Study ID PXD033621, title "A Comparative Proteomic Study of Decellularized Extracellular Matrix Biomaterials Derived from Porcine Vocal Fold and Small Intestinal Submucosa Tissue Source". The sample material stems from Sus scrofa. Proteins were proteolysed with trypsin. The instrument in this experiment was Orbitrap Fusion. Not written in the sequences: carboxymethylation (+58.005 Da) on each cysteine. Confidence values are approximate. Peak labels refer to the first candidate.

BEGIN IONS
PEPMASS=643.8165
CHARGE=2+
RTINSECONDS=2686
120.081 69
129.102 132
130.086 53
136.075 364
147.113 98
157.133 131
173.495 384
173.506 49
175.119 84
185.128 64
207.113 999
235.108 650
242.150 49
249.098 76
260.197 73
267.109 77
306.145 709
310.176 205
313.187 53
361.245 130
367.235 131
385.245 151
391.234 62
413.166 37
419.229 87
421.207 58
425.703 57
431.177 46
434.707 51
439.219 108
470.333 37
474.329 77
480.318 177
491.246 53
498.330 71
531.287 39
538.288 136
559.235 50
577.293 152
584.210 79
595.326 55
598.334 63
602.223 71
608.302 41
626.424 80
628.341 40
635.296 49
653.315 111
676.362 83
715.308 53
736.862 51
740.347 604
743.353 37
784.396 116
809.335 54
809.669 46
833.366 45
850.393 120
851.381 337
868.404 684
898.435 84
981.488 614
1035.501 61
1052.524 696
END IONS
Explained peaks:
- a(2), 207.113
- b(3), 306.145
- y(9), 1052.524
- y(7), 868.404
- b(2), 235.108
- y(8), 981.488
- y(6), 740.347
- Imm-Y, 136.075
- y(7)-NH3, 851.381
- y(2), 310.176
- y(4), 538.288
- y(1)-H2O, 129.102
- int AL-CO, 157.133
- y(7)-H2O, 850.393
- y(5), 653.315
- y(3), 439.219
- y(1), 147.113
- b(4), 419.229
- int AL, 185.128
- a(4), 391.234
- y(9)-NH3, 1035.501
- y(3)-H2O, 421.207
- y(7)-H2O^2+, 425.703
- y(1)-NH3, 130.086
- int ALQ, 313.187
- y(8)^2+, 491.246
- y(7)^2+, 434.707
- int LQ, 242.150
- int SDVE, 431.177
- y(10)^2+, 608.302
Suggested sequence: AYALQSDVEYK
Probability correct: 99%
Alternatives: none found
Modifications: none
Error: -0.5 ppm
Intensity explained: 72%
Cleavages seen: 10 of 10
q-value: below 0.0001
Residues the ladder does not order: none